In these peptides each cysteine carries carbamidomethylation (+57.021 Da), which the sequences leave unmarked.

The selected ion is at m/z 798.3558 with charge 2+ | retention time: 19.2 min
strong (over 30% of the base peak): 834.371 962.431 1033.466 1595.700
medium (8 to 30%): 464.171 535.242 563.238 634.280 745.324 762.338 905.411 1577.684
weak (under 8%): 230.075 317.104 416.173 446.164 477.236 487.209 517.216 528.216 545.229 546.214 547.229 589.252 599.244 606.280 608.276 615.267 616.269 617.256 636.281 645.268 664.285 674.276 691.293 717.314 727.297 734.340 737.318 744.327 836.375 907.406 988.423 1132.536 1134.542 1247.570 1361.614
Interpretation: FSNDVAGAPEMGSTGR - 99%
Modified residues: none
Chemical formula: C65H102N20O25S
Error: -4.7 ppm
Share of listed intensity explained: 87%
Cleavages seen: 10 of 15
From protein: NADH-ubiquinone oxidoreductase 78 kDa subunit, mitochondrial (PDIGIT_LOCUS3980, A0A9W4XGM6)
Residues the ladder does not order: F1-S2, G12-R16
Matched peaks: y5 (477.236), y6 (608.276), y7 (737.318), y8 (834.371), y9 (905.411), y10 (962.431), y11 (1033.466), y12 (1132.536), y13 (1247.570), y14 (1361.614), b4 (464.171), b5 (563.238), b6 (634.280), b7 (691.293), b8 (762.338), b10 (988.423), y13-H2O^2+ (615.267), b4-H2O (446.164), b5-H2O (545.229), b5-NH3 (546.214), b6-H2O (616.269), b6-NH3 (617.256), b7-NH3 (674.276), b8-H2O (744.327), b8-NH3 (745.324), a6 (606.280), a8 (734.340), p (1595.700), int ND (230.075), int SND (317.104), int SNDV (416.173)

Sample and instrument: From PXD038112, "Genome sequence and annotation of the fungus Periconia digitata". Sample source (organism): Periconia digitata. The sample: strain: Y3 (CNCM I-4278); material: mycelium. Peptides were produced with trypsin as the protease. MS used: timsTOF Pro.